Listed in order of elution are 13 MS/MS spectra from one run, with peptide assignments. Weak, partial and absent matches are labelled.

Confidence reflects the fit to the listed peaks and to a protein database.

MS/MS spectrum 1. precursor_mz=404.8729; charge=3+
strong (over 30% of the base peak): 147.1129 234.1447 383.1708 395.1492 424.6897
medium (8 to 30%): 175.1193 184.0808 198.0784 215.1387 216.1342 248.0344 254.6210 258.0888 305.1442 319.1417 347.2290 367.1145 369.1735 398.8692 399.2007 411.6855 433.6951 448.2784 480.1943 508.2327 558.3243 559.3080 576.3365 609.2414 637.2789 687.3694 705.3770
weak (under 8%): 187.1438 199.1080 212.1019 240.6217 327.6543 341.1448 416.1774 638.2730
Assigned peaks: nothing assigned
First choice: not identified

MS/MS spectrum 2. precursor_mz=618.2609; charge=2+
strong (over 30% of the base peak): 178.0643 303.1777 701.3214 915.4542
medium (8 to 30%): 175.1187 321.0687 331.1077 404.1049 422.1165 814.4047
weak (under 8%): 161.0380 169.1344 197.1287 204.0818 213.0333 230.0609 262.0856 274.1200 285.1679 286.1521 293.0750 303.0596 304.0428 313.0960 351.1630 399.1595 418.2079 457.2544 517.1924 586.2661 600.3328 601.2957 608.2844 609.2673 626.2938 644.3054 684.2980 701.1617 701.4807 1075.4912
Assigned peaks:
175.1187,y(1)
303.1777,y(2)
418.2079,y(3)
701.3214,y(5)
351.1630,y(5)^2+
814.4047,y(6)
915.4542,y(7)
1075.4912,y(8)
321.0687,b(2)
422.1165,b(3)
285.1679,y(2)-H2O
286.1521,y(2)-NH3
684.2980,y(5)-NH3
303.0596,b(2)-H2O
404.1049,b(3)-H2O
517.1924,b(4)-H2O
293.0750,a(2)
262.0856,internal C[Carbamidomethyl]T
First choice: C[Carbamidomethyl]C[Carbamidomethyl]TLPE[Carbamidomethyl]DQR
How sure: favoured, 70%
Other possibilities: something unlisted, outside chance, 30%

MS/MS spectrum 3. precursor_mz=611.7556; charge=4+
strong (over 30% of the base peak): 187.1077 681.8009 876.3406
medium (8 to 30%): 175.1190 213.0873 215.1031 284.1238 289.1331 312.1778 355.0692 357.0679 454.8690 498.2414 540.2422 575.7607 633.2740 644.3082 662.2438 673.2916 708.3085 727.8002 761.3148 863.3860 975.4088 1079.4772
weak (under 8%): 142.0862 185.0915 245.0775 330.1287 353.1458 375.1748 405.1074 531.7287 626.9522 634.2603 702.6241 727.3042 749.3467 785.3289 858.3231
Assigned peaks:
175.1190,y(1)
312.1778,y(2)
498.2414,y(4)
749.3467,y(6)
375.1748,y(6)^2+
863.3860,y(7)
215.1031,b(2)
330.1287,b(3)
876.3406,b(7)
975.4088,b(8)
858.3231,b(7)-H2O
187.1077,a(2)
245.0775,internal DE
289.1331,internal C[Carbamidomethyl]K
405.1074,internal DEC[Carbamidomethyl]
First choice: DVDEC[Carbamidomethyl]KEVP[Oxidation]DAC[Carbamidomethyl]FNHNGEHR
How sure: outside chance, 35%
Other possibilities: something unlisted, favoured, 65%

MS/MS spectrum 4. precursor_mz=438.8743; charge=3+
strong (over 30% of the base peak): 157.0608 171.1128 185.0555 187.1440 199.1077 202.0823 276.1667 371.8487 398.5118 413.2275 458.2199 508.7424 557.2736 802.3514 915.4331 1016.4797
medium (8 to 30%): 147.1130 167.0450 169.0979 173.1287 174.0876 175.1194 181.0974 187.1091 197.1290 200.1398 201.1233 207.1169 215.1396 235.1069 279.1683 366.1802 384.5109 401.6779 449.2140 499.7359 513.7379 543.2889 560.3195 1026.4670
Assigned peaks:
175.1194,y(1)
276.1667,y(2)
413.2275,y(3)
207.1169,y(3)^2+
802.3514,y(6)
401.6779,y(6)^2+
915.4331,y(7)
458.2199,y(7)^2+
1016.4797,y(8)
508.7424,y(8)^2+
557.2736,y(9)^2+
371.8487,y(9)^3+
202.0823,b(2)
449.2140,y(7)-H2O^2+
499.7359,y(8)-H2O^2+
185.0555,b(2)-NH3
174.0876,a(2)
171.1128,internal PT-CO
181.0974,internal PT-H2O
187.1440,internal TL-CO
197.1290,internal TL-H2O
199.1077,internal PT
215.1396,internal TL
First choice: SNPTLN[Ammonia-loss]EYHTR
How sure: favoured, 70%
Other possibilities: something unlisted, outside chance, 30%

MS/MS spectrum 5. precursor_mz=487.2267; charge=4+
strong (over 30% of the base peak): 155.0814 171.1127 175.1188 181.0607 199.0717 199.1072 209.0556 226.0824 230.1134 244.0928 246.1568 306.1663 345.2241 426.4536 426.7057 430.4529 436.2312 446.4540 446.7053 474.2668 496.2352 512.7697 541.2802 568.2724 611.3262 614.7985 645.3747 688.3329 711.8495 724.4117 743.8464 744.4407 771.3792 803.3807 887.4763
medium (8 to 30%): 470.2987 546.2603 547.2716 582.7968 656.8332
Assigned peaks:
175.1188,y(1)
246.1568,y(2)
345.2241,y(3)
474.2668,y(4)
611.3262,y(5)
306.1663,y(5)^2+
724.4117,y(6)
887.4763,y(7)
512.7697,y(8)^2+
541.2802,y(9)^2+
614.7985,y(10)^2+
688.3329,y(11)^2+
803.3807,y(13)^2+
568.2724,y(14)^3+
426.4536,y(14)^4+
244.0928,b(2)
582.7968,y(10)-CH4SO^2+
743.8464,y(12)-H2O^2+
771.3792,y(13)-CH4SO^2+
226.0824,b(2)-H2O
171.1127,internal VA
199.1072,internal PT
426.7057,y(14)^4+ 13C
First choice: ENPTT[Formyl]FM[Oxidation]GHYLHEVAR
How sure: uncertain, 45%
Other possibilities: ENPT[Formyl]TFM[Oxidation]GHYLHEVAR, uncertain, 40%
The peaks do not settle the modification site.

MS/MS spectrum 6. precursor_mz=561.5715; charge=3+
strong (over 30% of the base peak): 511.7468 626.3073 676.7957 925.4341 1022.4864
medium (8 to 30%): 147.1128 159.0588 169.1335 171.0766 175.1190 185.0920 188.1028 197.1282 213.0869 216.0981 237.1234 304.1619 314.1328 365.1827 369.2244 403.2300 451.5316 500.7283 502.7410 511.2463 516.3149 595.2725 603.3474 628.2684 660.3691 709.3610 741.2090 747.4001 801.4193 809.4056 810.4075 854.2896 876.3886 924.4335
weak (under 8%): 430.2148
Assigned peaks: nothing assigned
First choice: no reliable match

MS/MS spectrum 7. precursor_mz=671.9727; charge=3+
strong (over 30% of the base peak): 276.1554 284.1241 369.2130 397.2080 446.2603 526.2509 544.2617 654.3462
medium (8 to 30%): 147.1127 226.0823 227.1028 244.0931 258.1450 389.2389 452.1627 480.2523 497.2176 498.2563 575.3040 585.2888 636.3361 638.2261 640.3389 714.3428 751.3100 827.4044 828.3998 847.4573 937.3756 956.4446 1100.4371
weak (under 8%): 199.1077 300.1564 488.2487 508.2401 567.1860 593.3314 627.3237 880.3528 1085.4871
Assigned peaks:
147.1127,y(1)
480.2523,y(4)
627.3237,y(5)
827.4044,y(7)
956.4446,y(8)
1085.4871,y(9)
488.2487,b(4)
714.3428,b(6)
227.1028,y(2)-NH3
First choice: KPFDPENTEEAEFHVD[Dehydrated]K
How sure: outside chance, 35%
Other possibilities: something unlisted, favoured, 65%

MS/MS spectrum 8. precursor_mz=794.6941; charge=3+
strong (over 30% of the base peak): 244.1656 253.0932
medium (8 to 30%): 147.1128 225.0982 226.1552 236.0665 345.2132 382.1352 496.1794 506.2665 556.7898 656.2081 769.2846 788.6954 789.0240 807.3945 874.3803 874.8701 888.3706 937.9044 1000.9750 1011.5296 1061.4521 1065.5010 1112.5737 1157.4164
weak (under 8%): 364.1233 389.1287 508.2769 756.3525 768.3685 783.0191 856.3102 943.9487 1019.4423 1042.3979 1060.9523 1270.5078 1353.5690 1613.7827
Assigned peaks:
147.1128,y(1)
244.1656,y(2)
345.2132,y(3)
508.2769,y(4)
1011.5296,y(9)
506.2665,y(9)^2+
1112.5737,y(10)
556.7898,y(10)^2+
1613.7827,y(15)
807.3945,y(15)^2+
943.9487,y(17)^2+
1000.9750,y(18)^2+
1065.5010,y(19)^2+
756.3525,y(20)^3+
253.0932,b(2)
382.1352,b(3)
496.1794,b(4)
656.2081,b(5)
769.2846,b(6)
1042.3979,b(9)
1157.4164,b(10)
1270.5078,b(11)
888.3706,b(16)^2+
937.9044,b(17)^2+
1019.4423,b(18)^2+
226.1552,y(2)-H2O
364.1233,b(3)-H2O
1060.9523,b(19)-H2O^2+
1061.4521,b(19)-NH3^2+
225.0982,a(2)
788.6954,precursor-H2O^3+
789.0240,precursor-NH3^3+
389.1287,internal SGED
First choice: DHENC[Carbamidomethyl]ISGEDITHN[Ammonia-loss]GIVYTPK
How sure: favoured, 70%
Other possibilities: something unlisted, outside chance, 30%

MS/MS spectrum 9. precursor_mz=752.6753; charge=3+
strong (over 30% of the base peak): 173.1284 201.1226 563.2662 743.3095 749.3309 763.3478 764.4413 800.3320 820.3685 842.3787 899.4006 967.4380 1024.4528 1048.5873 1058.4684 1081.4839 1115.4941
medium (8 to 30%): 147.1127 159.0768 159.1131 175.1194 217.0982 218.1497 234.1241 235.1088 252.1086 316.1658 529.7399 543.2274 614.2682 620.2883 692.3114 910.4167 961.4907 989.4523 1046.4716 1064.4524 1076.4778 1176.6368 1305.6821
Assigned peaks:
147.1127,y(1)
218.1497,y(2)
563.2662,y(5)
749.3309,y(6)
820.3685,y(7)
967.4380,y(8)
1081.4839,y(9)
252.1086,b(2)
543.2274,b(4)
614.2682,b(5)
743.3095,b(6)
842.3787,b(7)
989.4523,b(8)
1076.4778,b(9)
201.1226,y(2)-NH3
1064.4524,y(9)-NH3
1058.4684,b(9)-H2O
529.7399,b(9)-H2O^2+
217.0982,internal FS-H2O
235.1088,internal FS
First choice: NHYQAEVFSVNFAE[Carbamidomethyl]SEEAK
How sure: outside chance, 30%
Other possibilities: NHYQAEVFSVNFAESE[Carbamidomethyl]EAK, outside chance, 20%; NHYQAEVFSVNFAESEE[Carbamidomethyl]AK, outside chance, 20%; something unlisted, outside chance, 30%
The peaks do not settle the modification site.

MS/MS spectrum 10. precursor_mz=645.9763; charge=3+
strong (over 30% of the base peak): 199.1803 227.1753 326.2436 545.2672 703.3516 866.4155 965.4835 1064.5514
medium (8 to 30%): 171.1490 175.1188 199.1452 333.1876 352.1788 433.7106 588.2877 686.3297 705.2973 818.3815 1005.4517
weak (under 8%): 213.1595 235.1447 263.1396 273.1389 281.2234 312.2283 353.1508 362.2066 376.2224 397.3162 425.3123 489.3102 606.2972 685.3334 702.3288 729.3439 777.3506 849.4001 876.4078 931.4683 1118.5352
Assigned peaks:
175.1188,y(1)
333.1876,y(3)
545.2672,y(5)
273.1389,y(5)^2+
705.2973,y(6)
353.1508,y(6)^2+
818.3815,y(7)
931.4683,y(8)
729.3439,b(6)
876.4078,b(7)
1005.4517,b(8)
1118.5352,b(9)
First choice: N[Deamidated]LKQEDFELLC[Carbamidomethyl]PDGTR
How sure: favoured, 70%
Other possibilities: NLKQ[Deamidated]EDFELLC[Carbamidomethyl]PDGTR, outside chance, 25%
The peaks do not settle the modification site.

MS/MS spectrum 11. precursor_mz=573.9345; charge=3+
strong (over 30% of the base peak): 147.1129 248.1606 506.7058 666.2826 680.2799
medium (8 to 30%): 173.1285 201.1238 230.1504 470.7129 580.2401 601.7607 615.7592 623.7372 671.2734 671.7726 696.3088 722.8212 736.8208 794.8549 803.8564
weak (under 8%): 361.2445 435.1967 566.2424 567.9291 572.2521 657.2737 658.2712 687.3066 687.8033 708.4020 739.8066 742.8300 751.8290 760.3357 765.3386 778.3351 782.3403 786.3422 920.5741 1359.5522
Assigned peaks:
147.1129,y(1)
248.1606,y(2)
361.2445,y(3)
572.2521,y(10)^2+
696.3088,y(12)^2+
760.3357,y(13)^2+
803.8564,y(14)^2+
201.1238,b(2)
1359.5522,b(12)
230.1504,y(2)-H2O
687.3066,y(12)-H2O^2+
687.8033,y(12)-NH3^2+
751.8290,y(13)-NH3^2+
794.8549,y(14)-H2O^2+
173.1285,a(2)
567.9291,precursor-H2O^3+
First choice: LSQTFPNADFAEITK with a calcium ion in place of two protons (+37.947 Da); the site is not settled
How sure: probable, 90%

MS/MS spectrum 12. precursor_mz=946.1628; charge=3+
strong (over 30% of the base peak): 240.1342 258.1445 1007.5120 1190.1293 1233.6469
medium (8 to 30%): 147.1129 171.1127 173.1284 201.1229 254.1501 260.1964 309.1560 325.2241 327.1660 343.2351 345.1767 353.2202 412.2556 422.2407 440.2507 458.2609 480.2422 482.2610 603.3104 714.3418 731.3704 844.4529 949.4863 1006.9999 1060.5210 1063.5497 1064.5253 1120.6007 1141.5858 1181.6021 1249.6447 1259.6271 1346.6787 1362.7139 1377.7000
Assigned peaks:
147.1129,y(1)
260.1964,y(2)
603.3104,y(5)
731.3704,y(6)
844.4529,y(7)
1007.5120,y(8)
1120.6007,y(9)
1249.6447,y(10)
1377.7000,y(11)
1006.9999,y(17)^2+
1063.5497,y(18)^2+
1141.5858,y(20)^2+
171.1127,b(2)
258.1445,b(3)
458.2609,b(5)
714.3418,y(6)-NH3
1181.6021,y(21)-NH3^2+
240.1342,b(3)-H2O
353.2202,b(4)-H2O
440.2507,b(5)-H2O
173.1284,internal SL-CO
201.1229,internal SL
254.1501,internal PGV
345.1767,internal GSLS
First choice: LGSLSPGVLDGLSQLQELYLQNNDLK with a sodium ion in place of a proton (+21.982 Da) (unlocalised)
How sure: probable, 90%

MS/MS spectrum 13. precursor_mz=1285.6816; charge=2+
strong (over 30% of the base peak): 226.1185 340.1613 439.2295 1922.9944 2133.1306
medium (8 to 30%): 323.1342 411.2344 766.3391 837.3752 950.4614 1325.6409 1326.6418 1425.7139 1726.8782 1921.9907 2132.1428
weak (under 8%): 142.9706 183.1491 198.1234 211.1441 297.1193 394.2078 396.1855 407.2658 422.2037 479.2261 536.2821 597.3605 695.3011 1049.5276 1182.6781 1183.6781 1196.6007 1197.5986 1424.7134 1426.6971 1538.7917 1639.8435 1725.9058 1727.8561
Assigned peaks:
479.2261,y(4)
695.3011,y(6)
766.3391,y(7)
837.3752,y(8)
950.4614,y(9)
1049.5276,y(10)
1196.6007,y(11)
1325.6409,y(12)
1424.7134,y(13)
1921.9907,y(18)
2132.1428,y(20)
226.1185,b(2)
340.1613,b(3)
439.2295,b(4)
536.2821,b(5)
323.1342,b(3)-NH3
422.2037,b(4)-NH3
198.1234,a(2)
411.2344,a(4)
183.1491,internal PL-CO
211.1441,internal PL
407.2658,internal VPLP
597.3605,internal PVSTLV
1197.5986,y(11) 13C
1326.6418,y(12) 13C
1425.7139,y(13) 13C
First choice: [Delta:H(2)C(2)]-AQNVPLPVSTLVEFVIAATDC[Carbamidomethyl]TAK
How sure: probable, 85%
Other possibilities: something unlisted, outside chance, 15%
PTMs: an acetaldehyde adduct on the N-terminus and carbamidomethylation on C21
Calculated monoisotopic mass: 2569.3462 Da
Precursor error: +1.0 ppm

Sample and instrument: organism=Mus musculus. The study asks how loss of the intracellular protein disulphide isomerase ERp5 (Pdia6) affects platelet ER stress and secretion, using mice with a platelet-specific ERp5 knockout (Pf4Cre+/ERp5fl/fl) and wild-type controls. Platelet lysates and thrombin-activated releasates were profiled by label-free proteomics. Sample details: genotype: wild type; material: platelet releasate; treatment: thrombin 0.5 U/ml; time: 5 min; sex: male. Proteins were digested with trypsin. Mass spectrometer: Q Exactive HF. Fragmentation method: HCD.